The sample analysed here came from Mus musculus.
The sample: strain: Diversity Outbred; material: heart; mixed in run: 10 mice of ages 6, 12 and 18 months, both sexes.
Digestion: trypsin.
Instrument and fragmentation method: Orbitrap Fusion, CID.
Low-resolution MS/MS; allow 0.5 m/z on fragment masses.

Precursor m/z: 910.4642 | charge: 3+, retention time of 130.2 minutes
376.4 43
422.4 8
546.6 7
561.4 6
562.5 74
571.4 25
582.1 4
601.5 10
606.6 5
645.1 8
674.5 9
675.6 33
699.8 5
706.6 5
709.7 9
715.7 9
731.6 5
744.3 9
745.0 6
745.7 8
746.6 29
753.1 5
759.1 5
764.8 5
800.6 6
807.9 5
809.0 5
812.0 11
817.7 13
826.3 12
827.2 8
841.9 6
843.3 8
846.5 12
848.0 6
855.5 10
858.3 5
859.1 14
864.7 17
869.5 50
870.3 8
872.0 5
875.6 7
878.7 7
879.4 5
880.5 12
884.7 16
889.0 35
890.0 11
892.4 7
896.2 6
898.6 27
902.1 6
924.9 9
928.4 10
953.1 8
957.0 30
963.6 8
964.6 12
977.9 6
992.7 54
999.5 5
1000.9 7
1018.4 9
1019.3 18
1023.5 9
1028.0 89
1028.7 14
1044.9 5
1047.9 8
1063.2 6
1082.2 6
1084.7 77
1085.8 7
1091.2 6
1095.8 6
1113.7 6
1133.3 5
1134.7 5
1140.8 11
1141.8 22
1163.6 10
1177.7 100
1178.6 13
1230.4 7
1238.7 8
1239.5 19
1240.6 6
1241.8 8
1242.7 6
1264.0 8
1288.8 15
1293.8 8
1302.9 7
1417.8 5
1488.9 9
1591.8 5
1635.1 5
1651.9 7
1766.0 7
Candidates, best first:
- [TMT6plex]-GDGAANQGQIFEAYNM[Oxidation]AALWK[TMT6plex] 0.99
Mods: a TMT 6/10/11-plex tag on the N-terminus, oxidation on M16 and a TMT 6/10/11-plex tag on K21 | Chemical formula: C116[13C]8H187N29[15N]2O36S | Calculated mass: 2728.3685 Da | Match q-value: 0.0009 | Taxon: Mus musculus | Precursor neutral mass: 2728.371 Da | Termini: one end was not made by the enzyme | Residues the ladder does not order: G1-A5, N6-Q7, G8-Q9
Annotation:
376.4 y1
422.4 b7++
562.5 y2
571.4 b10++
601.5 b5
645.1 b11++
675.6 y3
709.7 b12++
745.0 b13++
746.6 y4
817.7 y5
957.0 b16++
964.6 y6
992.7 b17++
1019.3 b18-H2O++
1028.0 b18++
1028.7 b9
1084.7 b19++
1141.8 b10
1177.7 b20++
1241.8 y8
1242.7 y8 isotope
1288.8 b11
1417.8 b12
1488.9 b13
1651.9 b14
1766.0 b15